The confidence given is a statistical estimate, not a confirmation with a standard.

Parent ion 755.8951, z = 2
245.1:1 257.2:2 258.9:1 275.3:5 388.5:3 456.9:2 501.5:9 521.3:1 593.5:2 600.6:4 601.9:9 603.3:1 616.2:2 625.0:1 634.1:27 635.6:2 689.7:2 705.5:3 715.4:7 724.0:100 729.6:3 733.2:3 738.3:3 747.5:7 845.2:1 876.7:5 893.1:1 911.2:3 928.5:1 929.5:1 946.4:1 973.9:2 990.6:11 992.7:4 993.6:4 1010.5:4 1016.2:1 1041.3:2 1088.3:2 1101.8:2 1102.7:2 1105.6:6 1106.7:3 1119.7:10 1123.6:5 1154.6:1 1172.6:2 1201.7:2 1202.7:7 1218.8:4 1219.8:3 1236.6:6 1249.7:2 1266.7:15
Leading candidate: TE[Methyl]M[Oxidation]ENEFVLIKK (90%)
Theoretical neutral mass: 1509.7749 Da; Error: +0.5 ppm; Matched intensity: 41%; Bonds covered: 9 of 11; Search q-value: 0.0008; From protein: Keratin, type II cytoskeletal 8 (KRT8, P05787); Residues: 187-198; Species: Homo sapiens; Neutral mass: 1509.776 Da; Order taken from the database: E6-F7
Marked peaks: y(2) at 275.3; y(3) at 388.5; y(4) at 501.5; y(5) at 600.6; y(7) at 876.7; y(8) at 990.6; y(9) at 1119.7; y(10) at 1266.7; y(10)++ at 634.1; y(11)++ at 705.5; b(7) at 911.2; b(8) at 1010.5; b(9) at 1123.6; b(10) at 1236.6; y(2)-H2O at 257.2; y(6)-H2O at 729.6; y(10)-NH3 at 1249.7; b(9)-H2O at 1105.6; b(10)-H2O at 1218.8; b(10)-H2O isotope at 1219.8

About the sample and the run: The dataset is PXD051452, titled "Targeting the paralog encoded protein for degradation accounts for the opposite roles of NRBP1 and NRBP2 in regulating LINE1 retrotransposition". The sample analysed here came from Homo sapiens. Sample conditions: strain: MCF-7; material: cells; extract: immunoprecipitate, in-gel trypsin digest. The sample was digested using trypsin. MS2 resolution: low (0.5 m/z tolerance).